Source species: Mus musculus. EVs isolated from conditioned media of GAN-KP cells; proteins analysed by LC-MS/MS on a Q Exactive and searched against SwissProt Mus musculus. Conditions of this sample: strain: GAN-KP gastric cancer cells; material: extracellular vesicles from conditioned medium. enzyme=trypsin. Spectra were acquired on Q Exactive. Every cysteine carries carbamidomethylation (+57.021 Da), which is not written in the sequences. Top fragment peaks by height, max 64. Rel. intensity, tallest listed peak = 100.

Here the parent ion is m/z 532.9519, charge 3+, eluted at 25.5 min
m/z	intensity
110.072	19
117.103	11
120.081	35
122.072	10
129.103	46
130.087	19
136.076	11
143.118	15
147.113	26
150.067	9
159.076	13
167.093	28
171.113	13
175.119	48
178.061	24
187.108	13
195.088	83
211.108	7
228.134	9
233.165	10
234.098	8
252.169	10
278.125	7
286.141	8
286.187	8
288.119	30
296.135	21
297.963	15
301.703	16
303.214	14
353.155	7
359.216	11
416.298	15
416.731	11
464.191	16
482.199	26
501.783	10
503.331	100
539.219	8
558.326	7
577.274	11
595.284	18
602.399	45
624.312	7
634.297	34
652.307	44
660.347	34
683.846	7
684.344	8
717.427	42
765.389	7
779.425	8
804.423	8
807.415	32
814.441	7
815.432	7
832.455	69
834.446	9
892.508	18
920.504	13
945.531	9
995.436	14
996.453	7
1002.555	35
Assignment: GHTGEIGLDDVSLKR
Posterior probability: 99%
Modifications: none | Molecular formula: C67H113N21O24 | Calculated monoisotopic mass: 1595.8267 Da | Precursor error: +4.5 ppm | Matched intensity: 70% | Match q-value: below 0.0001 | Source protein: Nephronectin (Npnt, Q91V88) | Position in protein: 544-558 | Species: Mus musculus | Measured neutral mass: 1595.834 Da
Fragment ions:
110.072 → imm H
143.118 → int(IG-CO)
159.076 → int(TG)
167.093 → a2
171.113 → int(IG)
175.119 → y1
187.108 → int(VS)
195.088 → b2
252.169 → y4^2+
278.125 → b3-H2O
286.141 → int(GLD)
286.187 → y2-NH3
288.119 → int(TGE)
296.135 → b3
301.703 → y5^2+
303.214 → y2
353.155 → b4
359.216 → y6^2+
416.298 → y3
416.731 → y7^2+
464.191 → b5-H2O
482.199 → b5
501.783 → y9^2+
503.331 → y4
558.326 → y10^2+
577.274 → b6-H2O
595.284 → b6
602.399 → y5
624.312 → a7
634.297 → b7-H2O
652.307 → b7
717.427 → y6
765.389 → b8
814.441 → y7-H2O
815.432 → y7-NH3
832.455 → y7
945.531 → y8
995.436 → b10
1002.555 → y9